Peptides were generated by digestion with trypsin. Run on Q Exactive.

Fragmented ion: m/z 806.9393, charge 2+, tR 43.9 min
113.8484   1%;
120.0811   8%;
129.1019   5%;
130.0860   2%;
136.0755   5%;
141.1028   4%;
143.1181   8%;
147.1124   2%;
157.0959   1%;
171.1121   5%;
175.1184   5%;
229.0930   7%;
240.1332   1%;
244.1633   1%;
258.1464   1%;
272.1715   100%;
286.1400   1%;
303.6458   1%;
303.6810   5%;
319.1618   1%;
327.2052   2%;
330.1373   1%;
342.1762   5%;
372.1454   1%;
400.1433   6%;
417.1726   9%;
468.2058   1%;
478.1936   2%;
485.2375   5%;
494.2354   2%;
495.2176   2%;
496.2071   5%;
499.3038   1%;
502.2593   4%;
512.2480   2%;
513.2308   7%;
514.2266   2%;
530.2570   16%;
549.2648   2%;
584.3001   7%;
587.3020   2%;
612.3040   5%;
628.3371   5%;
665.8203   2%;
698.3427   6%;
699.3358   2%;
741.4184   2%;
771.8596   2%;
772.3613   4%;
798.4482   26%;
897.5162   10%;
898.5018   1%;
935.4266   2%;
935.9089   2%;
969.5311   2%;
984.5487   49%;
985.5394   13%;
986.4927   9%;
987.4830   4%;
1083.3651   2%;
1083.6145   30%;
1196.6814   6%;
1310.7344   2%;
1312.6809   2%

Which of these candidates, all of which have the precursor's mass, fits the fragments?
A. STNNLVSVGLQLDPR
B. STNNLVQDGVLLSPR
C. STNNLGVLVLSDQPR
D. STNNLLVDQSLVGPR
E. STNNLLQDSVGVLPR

STNNLVSVGLQLDPR (A). Totals of matched b and y ions: 13 for A, 8 for B, 8 for C, 7 for D and 7 for E.

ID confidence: 0.99
Peak assignments: y1 at 175.1184, y2 at 272.1715, y5 at 628.3371, y6 at 741.4184, y7 at 798.4482, y8 at 897.5162, y9 at 984.5487, y10 at 1083.6145, y11 at 1196.6814, y12 at 1310.7344, b4 at 417.1726, b5 at 530.2570, b10 at 985.5394, b4-NH3 at 400.1433, b5-H2O at 512.2480, b5-NH3 at 513.2308, b6-NH3 at 612.3040, b7-H2O at 698.3427, b7-NH3 at 699.3358, a5 at 502.2593, internal VG-CO at 129.1019, internal GL-CO at 143.1181, internal VG at 157.0959, internal GL at 171.1121, internal NN at 229.0930, internal NLV at 327.2052, internal NNL at 342.1762